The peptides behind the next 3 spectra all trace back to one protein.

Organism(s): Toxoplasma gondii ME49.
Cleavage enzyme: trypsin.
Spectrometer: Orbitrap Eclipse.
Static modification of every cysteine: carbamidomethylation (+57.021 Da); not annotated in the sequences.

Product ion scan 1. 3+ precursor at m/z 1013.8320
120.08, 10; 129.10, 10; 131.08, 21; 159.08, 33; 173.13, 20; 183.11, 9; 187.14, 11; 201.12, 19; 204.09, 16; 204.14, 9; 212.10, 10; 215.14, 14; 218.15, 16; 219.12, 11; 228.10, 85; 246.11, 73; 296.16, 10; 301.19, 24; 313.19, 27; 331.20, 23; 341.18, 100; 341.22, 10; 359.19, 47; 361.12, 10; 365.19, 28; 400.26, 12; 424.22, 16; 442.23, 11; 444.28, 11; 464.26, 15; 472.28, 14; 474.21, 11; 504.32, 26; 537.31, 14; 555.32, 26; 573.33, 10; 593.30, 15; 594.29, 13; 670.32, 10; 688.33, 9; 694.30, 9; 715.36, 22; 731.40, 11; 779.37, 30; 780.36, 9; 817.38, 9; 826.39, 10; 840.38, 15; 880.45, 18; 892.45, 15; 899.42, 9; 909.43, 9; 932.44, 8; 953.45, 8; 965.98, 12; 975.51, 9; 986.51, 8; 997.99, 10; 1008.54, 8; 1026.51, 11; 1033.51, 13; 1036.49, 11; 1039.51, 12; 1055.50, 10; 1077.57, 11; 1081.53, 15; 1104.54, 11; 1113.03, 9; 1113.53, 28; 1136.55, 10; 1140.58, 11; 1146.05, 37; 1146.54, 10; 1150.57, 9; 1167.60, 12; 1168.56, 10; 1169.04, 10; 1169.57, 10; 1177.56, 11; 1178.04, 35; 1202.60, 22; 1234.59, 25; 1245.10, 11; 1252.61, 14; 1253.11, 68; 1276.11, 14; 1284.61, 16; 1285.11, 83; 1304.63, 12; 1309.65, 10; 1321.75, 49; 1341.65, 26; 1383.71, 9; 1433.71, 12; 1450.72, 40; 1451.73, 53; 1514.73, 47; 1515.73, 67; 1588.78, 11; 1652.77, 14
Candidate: SASLITLECALQTHPNYTFIGEEVM(+15.99)AK
Certainty: 99%
Fragment annotation: 120.08 = imm F; 129.10 = y1-H2O; 131.08 = a2; 159.08 = b2; 201.12 = y2-NH3; 218.15 = y2; 228.10 = b3-H2O; 246.11 = b3; 301.19 = y3-CH4SO; 313.19 = ALQ internal; 331.20 = a4; 341.18 = b4-H2O; 359.19 = b4; 361.12 = ECA internal; 365.19 = y3; 400.26 = y4-CH4SO; 444.28 = a5; 464.26 = y4; 472.28 = b5; 474.21 = LECA internal; 555.32 = b6-H2O; 573.33 = b6; 593.30 = y5; 817.38 = y14-H2O++; 826.39 = y14++; 892.45 = y8; 932.44 = y16-NH3++; 975.51 = y9-CH4SO; 1039.51 = y9; 1113.03 = y19++; 1150.57 = b21-H2O++; 1169.04 = y20-NH3++; 1252.61 = y22-CH4SO++; 1276.11 = y22-NH3++; 1284.61 = y22++; 1450.72 = y13-CH4SO; 1451.73 = y13-CH4SO isotope; 1514.73 = y13; 1515.73 = y13 isotope

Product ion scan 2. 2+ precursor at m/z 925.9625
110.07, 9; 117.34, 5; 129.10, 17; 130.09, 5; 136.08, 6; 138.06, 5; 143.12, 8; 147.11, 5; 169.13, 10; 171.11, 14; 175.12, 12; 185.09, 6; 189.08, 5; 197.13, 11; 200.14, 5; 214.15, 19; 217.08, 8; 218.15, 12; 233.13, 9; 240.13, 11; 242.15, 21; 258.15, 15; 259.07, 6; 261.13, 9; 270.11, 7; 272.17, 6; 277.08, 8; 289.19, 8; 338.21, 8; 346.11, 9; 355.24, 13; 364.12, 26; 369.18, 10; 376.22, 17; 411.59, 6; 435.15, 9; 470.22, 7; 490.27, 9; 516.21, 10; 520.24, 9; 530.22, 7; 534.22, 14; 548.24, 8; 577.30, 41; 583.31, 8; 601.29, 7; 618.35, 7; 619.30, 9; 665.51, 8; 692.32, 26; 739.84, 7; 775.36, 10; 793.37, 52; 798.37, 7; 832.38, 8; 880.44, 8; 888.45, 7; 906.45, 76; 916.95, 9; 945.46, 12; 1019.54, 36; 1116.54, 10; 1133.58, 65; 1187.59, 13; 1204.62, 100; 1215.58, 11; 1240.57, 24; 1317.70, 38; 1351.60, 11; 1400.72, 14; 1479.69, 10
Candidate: VASEM(+15.99)IANLLTDSNSAAK
Certainty: 99%
Fragment annotation: 129.10 = y1-H2O; 130.09 = y1-NH3; 143.12 = a2; 147.11 = y1; 171.11 = b2; 200.14 = y2-H2O; 217.08 = SE internal; 218.15 = y2; 233.13 = M(+15.99)I-CO internal; 240.13 = b3-H2O; 258.15 = b3; 259.07 = EM(+15.99)-H2O internal; 261.13 = M(+15.99)I internal; 277.08 = EM(+15.99) internal; 289.19 = y3; 346.11 = SEM(+15.99)-H2O internal; 364.12 = SEM(+15.99) internal; 369.18 = b4-H2O; 376.22 = y4; 435.15 = ASEM(+15.99) internal; 470.22 = b5-CH4SO; 490.27 = y5; 516.21 = b5-H2O; 534.22 = b5; 577.30 = y6; 583.31 = b6-CH4SO; 692.32 = y7; 775.36 = y8-H2O; 793.37 = y8; 832.38 = b8; 888.45 = y9-H2O; 906.45 = y9; 916.95 = precursor-H2O++; 945.46 = b9; 1019.54 = y10; 1116.54 = y11-NH3; 1133.58 = y11; 1187.59 = y12-NH3; 1204.62 = y12; 1317.70 = y13

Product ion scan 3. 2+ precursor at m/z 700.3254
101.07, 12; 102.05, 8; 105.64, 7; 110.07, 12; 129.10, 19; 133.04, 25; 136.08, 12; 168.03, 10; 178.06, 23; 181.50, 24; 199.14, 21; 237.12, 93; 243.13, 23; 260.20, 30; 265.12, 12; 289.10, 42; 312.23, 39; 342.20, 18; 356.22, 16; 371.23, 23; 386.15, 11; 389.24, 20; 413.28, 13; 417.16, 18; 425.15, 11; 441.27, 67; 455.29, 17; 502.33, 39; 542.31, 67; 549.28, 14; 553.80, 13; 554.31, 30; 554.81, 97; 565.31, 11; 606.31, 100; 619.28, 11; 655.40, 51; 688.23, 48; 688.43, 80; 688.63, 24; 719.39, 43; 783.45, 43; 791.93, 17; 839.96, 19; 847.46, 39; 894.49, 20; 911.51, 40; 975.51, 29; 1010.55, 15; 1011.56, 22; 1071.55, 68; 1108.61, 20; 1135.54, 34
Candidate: TYCQQIGNLM(+15.99)R
Certainty: 99%
Fragment annotation: 101.07 = imm Q; 133.04 = imm C(cam); 136.08 = imm Y; 237.12 = a2; 265.12 = b2; 417.16 = CQQ internal; 425.15 = b3; 542.31 = y5-CH4SO; 549.28 = y4; 606.31 = y5; 655.40 = y6-CH4SO; 719.39 = y6; 783.45 = y7-CH4SO; 847.46 = y7; 911.51 = y8-CH4SO; 975.51 = y8; 1071.55 = y9-CH4SO; 1135.54 = y9

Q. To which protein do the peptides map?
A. Pyrophosphate--fructose 6-phosphate 1-phosphotransferase (PFKII, A0A125YKV6).

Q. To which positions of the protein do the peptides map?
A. TYCQQIGNLMR (284-294), SASLITLECALQTHPNYTFIGEEVMAK (312-338), VASEMIANLLTDSNSAAK (862-879).

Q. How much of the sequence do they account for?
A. In residues: 56 of 1225, or 5%.